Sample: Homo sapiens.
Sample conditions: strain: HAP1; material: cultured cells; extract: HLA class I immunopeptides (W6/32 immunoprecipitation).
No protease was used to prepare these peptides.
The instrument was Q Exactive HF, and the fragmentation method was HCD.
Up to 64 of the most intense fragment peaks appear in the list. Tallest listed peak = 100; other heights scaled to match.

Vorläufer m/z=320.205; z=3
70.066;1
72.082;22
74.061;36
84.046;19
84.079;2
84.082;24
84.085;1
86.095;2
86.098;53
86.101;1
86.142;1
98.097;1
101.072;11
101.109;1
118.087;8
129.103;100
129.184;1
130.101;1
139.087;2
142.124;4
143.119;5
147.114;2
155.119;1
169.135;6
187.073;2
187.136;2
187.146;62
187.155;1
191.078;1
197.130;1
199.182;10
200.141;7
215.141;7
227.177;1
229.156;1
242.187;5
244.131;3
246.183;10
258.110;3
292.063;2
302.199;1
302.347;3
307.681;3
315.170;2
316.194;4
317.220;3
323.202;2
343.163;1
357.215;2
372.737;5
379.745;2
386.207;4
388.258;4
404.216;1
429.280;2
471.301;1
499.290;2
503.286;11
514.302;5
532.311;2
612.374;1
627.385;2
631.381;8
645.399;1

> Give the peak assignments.
72.08 → immonium V
74.06 → a1
84.08 → immonium K-NH3
86.10 → immonium L/I
101.11 → immonium K
118.09 → y1
187.07 → int. DA
187.15 → a2
197.13 → b2-H2O
199.18 → int. LL-CO
200.14 → int. AK
215.14 → b2
227.18 → int. LL
229.16 → y2-NH3
242.19 → int. LK
244.13 → int. KD
246.18 → y2
258.11 → int. DAA
307.68 → y6-NH3++
315.17 → int. KDA
316.19 → y6++
317.22 → y3
357.22 → b7++
372.74 → y7++
386.21 → int. KDAA
388.26 → y4
429.28 → y8++
503.29 → y5
631.38 → y6

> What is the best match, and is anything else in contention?
TLLKDAAKV
Posterior probability: 99%

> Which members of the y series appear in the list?
y1, y2, y3, y4, y5, y6, y7 and y8.